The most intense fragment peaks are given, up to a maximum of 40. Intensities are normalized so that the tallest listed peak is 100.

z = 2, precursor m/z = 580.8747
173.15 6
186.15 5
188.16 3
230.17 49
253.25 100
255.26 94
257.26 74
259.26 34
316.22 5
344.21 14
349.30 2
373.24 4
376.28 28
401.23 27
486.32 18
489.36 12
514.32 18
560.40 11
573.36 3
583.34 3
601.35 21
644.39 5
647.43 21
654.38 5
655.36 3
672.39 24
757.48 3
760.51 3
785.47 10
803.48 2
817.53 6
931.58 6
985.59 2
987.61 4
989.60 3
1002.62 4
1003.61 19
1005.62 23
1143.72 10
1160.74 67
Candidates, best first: {"(tmt)-NGISAIK(tmt)": "confident, 99%"}
Modified residues: a TMT 6/10/11-plex tag on the N-terminus and a TMT 6/10/11-plex tag on K7; Intensity explained: 48%; Bonds covered: 6 of 6; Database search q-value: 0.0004; Precursor neutral mass: 1159.735 Da
Fragment ions:
173.15 6 ?
186.15 5 ?
188.16 3 ?
230.17 49 tag ion
253.25 100 ?
255.26 94 ?
257.26 74 ?
259.26 34 ?
316.22 5 a1
344.21 14 b1
349.30 2 ?
373.24 4 a2
376.28 28 y1
401.23 27 b2
486.32 18 a3
489.36 12 y2
514.32 18 b3
560.40 11 y3
573.36 3 a4
583.34 3 b4-H2O
601.35 21 b4
644.39 5 a5
647.43 21 y4
654.38 5 b5-H2O
655.36 3 b5-NH3
672.39 24 b5
757.48 3 a6
760.51 3 y5
785.47 10 b6
803.48 2 ?
817.53 6 y6
931.58 6 ?
985.59 2 ?
987.61 4 ?
989.60 3 ?
1002.62 4 ?
1003.61 19 ?
1005.62 23 ?
1143.72 10 ?
1160.74 67 parent

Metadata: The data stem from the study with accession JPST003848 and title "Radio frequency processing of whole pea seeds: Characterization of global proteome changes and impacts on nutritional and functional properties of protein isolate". Derived from Lathyrus oleraceus subsp. oleraceus. Sample conditions: material: seed protein isolate. The sample was digested using trypsin. Source instrument: Q Exactive.